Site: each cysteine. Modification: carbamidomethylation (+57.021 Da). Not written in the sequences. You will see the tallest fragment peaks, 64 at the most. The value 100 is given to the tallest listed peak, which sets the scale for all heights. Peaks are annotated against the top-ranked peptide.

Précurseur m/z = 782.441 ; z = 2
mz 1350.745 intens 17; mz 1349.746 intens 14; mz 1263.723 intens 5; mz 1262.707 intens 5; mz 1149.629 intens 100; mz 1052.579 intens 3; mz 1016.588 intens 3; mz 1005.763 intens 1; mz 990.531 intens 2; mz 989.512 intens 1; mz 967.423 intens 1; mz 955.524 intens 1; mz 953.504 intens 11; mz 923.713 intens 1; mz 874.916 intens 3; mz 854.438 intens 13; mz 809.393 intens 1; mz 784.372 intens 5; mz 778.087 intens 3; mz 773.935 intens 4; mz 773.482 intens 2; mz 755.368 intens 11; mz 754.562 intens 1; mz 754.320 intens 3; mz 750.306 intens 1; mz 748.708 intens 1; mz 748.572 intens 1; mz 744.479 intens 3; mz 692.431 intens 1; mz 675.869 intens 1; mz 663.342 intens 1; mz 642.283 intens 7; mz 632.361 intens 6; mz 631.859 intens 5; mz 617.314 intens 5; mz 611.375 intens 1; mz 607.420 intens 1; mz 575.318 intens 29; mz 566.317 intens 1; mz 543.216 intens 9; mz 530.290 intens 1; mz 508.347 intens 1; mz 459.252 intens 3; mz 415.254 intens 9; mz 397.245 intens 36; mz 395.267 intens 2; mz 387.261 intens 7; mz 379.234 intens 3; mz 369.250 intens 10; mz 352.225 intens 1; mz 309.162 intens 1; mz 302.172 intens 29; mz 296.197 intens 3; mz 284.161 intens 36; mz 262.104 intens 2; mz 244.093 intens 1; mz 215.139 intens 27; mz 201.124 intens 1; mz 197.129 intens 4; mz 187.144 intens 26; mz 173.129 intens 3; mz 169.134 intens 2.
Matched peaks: internal-LS-CO at 173.129, a2 at 187.144, b2-H2O at 197.129, internal-LS at 201.124, b2 at 215.139, y2-H2O at 244.093, y2 at 262.104, b3-H2O at 284.161, internal-PVV at 296.197, b3 at 302.172, a4 at 387.261, internal-PVVV at 395.267, b4-H2O at 397.245, b4 at 415.254, internal-PVVVI at 508.347, y5 at 543.216, y11-H2O++ at 566.317, y11++ at 575.318, internal-PVVVIV at 607.420, b6 at 611.375, y12++ at 631.859, y12++ 13C at 632.361, y6 at 642.283, b7-H2O at 692.431, y7 at 755.368, precursor-NH3++ at 773.935, y8 at 854.438, y9 at 953.504, y10 at 1052.579, y11 at 1149.629, y12 at 1262.707, y13 at 1349.746, y13 13C at 1350.745
Best match: TLSLPVVVIVHGSQD
Confidence: almost certain
Formula: C70H118N18O22
Monoisotopic mass: 1562.8668 Da
Explained intensity: 86%
Cleavages seen: 10 of 14
Neutral mass: 1562.867 Da

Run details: Origin (species): Homo sapiens. Fragmentation | HCD.